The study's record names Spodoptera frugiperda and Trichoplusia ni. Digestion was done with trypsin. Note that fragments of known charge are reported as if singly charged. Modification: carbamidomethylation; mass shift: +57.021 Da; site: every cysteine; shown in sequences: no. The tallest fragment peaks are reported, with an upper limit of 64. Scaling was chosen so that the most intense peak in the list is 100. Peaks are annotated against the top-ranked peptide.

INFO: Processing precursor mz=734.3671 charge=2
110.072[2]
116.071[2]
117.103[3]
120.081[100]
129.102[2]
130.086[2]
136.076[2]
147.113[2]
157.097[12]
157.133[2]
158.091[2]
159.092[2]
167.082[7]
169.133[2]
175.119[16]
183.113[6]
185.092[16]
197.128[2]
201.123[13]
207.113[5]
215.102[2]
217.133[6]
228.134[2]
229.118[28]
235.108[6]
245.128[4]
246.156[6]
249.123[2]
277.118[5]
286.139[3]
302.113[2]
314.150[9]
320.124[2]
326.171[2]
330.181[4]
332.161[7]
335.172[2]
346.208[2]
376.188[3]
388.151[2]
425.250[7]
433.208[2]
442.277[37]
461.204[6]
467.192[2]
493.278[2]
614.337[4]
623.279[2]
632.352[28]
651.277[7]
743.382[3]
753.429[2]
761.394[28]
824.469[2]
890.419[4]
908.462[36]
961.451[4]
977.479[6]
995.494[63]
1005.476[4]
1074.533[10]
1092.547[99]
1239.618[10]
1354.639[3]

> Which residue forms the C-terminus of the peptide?
Arginine [R].

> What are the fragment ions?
{"y1 +R": 175.119, "y2 +A": 246.156, "y4 +PV": 442.277, "y5 +W(kyn)": 632.352, "y6 +E": 761.394, "y7 +F": 908.462, "y8 +S": 995.494, "y9 +P": 1092.547, "y10 +F": 1239.618, "y11 +D": 1354.639, "b2 +LD": 229.118, "b3 +F": 376.188, "y1-NH3": 158.091, "y4-NH3": 425.250, "y6-H2O": 743.382, "y8-H2O": 977.479, "y9-H2O": 1074.533, "a2": 201.123, "int(PS-CO)": 157.097, "int(PS-H2O)": 167.082, "int(PV-CO)": 169.133, "int(PS)": 185.092, "int(PV)": 197.128, "int(SF-CO)": 207.113, "int(FP-CO)": 217.133, "int(SF)": 235.108, "int(FP)": 245.128, "int(FE-CO)": 249.123, "int(FE)": 277.118, "int(EW(kyn)-H2O)": 302.113, "int(FPS-H2O)": 314.150, "int(EW(kyn))": 320.124, "int(FPS)": 332.161, "int(PSFE)": 461.204, "int(FEW(kyn))": 467.192, "int(PSFEW(kyn))": 651.277, "immonium F": 120.081, "immonium W": 159.092}

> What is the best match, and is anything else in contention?
LDFPSFEW(kyn)PVAR
Chance of being right: 0.90
Competing matches: none

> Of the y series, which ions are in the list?
y1, y2, y4, y5, y6, y7, y8, y9, y10 and y11.